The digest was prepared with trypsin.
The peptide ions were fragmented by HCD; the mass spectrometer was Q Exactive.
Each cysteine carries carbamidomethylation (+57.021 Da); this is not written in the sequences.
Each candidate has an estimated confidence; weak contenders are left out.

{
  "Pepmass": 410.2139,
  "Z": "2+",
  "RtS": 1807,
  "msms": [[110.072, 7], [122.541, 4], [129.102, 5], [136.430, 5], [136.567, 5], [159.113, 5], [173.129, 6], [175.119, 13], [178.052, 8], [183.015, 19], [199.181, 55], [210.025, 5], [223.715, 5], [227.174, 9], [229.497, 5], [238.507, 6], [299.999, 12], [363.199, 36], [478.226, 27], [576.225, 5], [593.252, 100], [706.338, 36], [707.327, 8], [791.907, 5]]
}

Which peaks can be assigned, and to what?
593.252,y5
199.181,a2
363.199,y3
706.338,y6
478.226,y4
175.119,y1
227.174,b2
576.225,y5-NH3

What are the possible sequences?
1) LLDDTSR (0.99)

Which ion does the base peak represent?
At m/z 593.252: y5, corresponding to the last 5 residues (DDTSR), charge 1+.